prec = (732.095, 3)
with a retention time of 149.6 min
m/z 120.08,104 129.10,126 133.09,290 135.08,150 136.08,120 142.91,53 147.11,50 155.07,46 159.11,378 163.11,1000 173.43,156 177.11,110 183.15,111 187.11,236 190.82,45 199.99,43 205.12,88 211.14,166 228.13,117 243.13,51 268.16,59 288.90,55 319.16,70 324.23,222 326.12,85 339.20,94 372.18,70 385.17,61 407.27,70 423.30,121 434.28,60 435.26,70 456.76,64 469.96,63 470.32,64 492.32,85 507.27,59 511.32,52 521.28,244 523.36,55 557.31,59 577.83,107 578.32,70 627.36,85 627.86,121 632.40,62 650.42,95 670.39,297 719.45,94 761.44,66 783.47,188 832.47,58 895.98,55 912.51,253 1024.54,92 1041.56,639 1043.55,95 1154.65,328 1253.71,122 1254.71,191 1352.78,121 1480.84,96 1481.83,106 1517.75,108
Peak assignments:
205.12,y2
557.31,b6
670.39,b7
783.47,b8
912.51,b9
456.76,b9++
1041.56,b10
521.28,b10++
1154.65,b11
577.83,b11++
1253.71,b12
627.36,b12++
1352.78,b13
1480.84,b14
187.11,y2-H2O
339.20,b4-NH3
1024.54,b10-NH3
228.13,internal-GGI
324.23,internal-PLL
372.18,internal-LEE
423.30,internal-PLLV
627.86,b12++ isotope
What it could be:
1) KGGISNILEELVVQPLLVSVS (99%)
Monoisotopic mass: 2193.2620 Da; Bonds covered: 10 of 20; Protein: T-complex protein 1 subunit delta (CCT4, P50991); Taxon: Homo sapiens; Order taken from the database: K1-N6, P15-S19, V20-S21

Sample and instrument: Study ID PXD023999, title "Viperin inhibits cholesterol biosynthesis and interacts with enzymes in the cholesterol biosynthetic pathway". The material is from Homo sapiens. The study asks how the antiviral protein viperin affects cholesterol biosynthesis and which proteins it binds. FLAG-tagged viperin or empty vector was expressed in HEK293T cells, and anti-FLAG immunoprecipitates were analysed by label-free proteomics in triplicate to define the viperin interactome. Sample conditions: strain: HEK293T; material: cells; genotype: 3x-FLAG empty vector; treatment: anti-FLAG pull-down; extract: anti-FLAG immunoprecipitation. Digest: trypsin. The instrument in this experiment was Orbitrap Fusion; ions were fragmented by HCD.